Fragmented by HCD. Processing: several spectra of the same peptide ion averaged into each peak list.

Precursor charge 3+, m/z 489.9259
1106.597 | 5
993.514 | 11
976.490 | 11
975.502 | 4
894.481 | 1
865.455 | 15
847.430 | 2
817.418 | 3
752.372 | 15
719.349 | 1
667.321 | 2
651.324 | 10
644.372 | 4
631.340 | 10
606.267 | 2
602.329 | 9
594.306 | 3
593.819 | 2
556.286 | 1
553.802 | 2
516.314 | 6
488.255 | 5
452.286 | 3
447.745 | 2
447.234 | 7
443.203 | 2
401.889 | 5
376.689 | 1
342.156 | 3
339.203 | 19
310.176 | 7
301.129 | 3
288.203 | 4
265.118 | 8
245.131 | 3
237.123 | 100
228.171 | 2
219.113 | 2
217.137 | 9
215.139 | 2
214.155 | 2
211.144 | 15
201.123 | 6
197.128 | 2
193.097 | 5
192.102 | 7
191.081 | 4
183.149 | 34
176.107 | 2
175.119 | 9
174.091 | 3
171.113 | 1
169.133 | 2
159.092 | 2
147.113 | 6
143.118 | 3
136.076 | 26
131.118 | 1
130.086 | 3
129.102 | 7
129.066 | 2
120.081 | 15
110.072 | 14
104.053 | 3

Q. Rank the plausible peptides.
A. TYPLQLTGFHYK (confidence 0.99)

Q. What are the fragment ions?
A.
- immonium H, 110.072
- immonium F, 120.081
- y1-H2O+, 129.102
- y1-NH3+, 130.086
- immonium Y, 136.076
- y1+, 147.113
- int. PL-CO, 183.149
- int. LT-H2O, 197.128
- int. PL, 211.144
- int. LT, 215.139
- a2+, 237.123
- b2+, 265.118
- int. HY, 301.129
- y2+, 310.176
- int. PLQ, 339.203
- int. GFH, 342.156
- y6++, 376.689
- y10+++, 401.889
- int. TGFH, 443.203
- y3+, 447.234
- int. PLQL, 452.286
- y8-H2O++, 488.255
- y9++, 553.802
- y10-NH3++, 593.819
- y4+, 594.306
- y10++, 602.329
- y5+, 651.324
- y6+, 752.372
- y7+, 865.455
- y8-H2O+, 975.502
- y8-NH3+, 976.490
- y8+, 993.514
- y9+, 1106.597